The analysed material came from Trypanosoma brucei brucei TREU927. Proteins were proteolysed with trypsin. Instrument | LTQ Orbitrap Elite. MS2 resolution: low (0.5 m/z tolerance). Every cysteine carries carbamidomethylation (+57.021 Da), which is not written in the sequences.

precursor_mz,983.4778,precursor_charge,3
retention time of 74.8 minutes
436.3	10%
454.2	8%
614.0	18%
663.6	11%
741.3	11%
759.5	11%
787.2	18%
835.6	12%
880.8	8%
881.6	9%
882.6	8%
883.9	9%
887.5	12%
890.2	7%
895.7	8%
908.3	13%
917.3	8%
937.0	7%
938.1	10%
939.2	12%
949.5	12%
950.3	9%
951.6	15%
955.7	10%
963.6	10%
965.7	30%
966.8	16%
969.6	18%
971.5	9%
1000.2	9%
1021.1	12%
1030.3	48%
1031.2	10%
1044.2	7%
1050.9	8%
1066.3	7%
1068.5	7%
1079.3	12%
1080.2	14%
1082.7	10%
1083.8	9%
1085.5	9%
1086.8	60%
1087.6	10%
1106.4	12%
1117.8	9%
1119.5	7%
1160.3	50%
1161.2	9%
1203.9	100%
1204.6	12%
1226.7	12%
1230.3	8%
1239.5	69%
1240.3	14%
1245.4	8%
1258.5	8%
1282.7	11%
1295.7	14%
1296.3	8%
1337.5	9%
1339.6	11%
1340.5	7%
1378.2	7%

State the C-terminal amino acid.
Lysine, written K.

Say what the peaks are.
1226.7 -> y11, 614.0 -> y11^2+, 663.6 -> y12^2+ +V, 787.2 -> y14^2+ +SC, 908.3 -> y16^2+ +EI, 965.7 -> y17^2+ +D, 1030.3 -> y18^2+ +E, 1086.8 -> y19^2+ +L, 1160.3 -> y20^2+ +F, 1203.9 -> y21^2+ +S, 1239.5 -> y22^2+ +A, 1295.7 -> y23^2+ +L, 1339.6 -> y24^2+ +S, 454.2 -> b5-H2O

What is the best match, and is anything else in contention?
EAASLASFLEDEISCVPEVSGVHQVM(ox)K
Match probability: 90%
Not ruled out: none found

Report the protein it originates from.
SAM-dependent MTase RsmB/NOP-type domain-containing protein (Tb11.01.8230, Q381D3), residues 281 to 307.

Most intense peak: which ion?
m/z 1203.9 is identified as y21^2+, representing the last 21 residues (SFLEDEISCVPEVSGVHQVMK), charge 2+.

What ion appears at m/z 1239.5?
m/z: 1239.5 | Ion: y22^2+ | Description: the last 22 residues (ASFLEDEISCVPEVSGVHQVMK), charge 2+